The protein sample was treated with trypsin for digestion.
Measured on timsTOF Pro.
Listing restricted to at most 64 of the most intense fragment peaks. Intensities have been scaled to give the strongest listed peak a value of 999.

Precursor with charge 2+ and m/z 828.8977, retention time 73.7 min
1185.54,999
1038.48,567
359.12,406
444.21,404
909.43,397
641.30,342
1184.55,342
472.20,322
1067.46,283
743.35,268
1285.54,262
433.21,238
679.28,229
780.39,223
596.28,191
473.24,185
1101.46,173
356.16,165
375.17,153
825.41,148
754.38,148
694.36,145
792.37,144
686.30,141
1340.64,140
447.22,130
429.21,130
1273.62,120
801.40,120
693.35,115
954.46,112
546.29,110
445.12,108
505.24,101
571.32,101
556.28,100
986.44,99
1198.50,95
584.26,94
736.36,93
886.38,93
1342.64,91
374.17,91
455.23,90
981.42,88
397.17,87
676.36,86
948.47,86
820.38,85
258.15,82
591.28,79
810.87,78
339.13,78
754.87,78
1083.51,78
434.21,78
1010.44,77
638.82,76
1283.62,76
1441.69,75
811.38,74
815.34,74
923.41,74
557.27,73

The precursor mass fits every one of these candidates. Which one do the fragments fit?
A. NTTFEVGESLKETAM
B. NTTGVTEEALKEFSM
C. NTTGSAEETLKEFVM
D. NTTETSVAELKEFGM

Answer: B
Count the b and y ions that match: 3 for A, 12 for B, 5 for C and 3 for D.

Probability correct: 0.99
Ions assigned: 356.16 (b4-H2O), 374.17 (b4), 455.23 (b5-H2O), 473.24 (b5), 556.28 (b6-H2O), 557.27 (b6-NH3), 584.26 (y10-NH3(2+)), 641.30 (y5), 686.30 (b7-NH3), 736.36 (y6-H2O), 754.38 (y6), 815.34 (b8-NH3), 820.38 (parent-NH3(2+)), 825.41 (y7), 886.38 (b9-NH3), 954.46 (y8), 1083.51 (y9), 1184.55 (y10), 1273.62 (b12), 1283.62 (y11), 1340.64 (y12), 1441.69 (y13)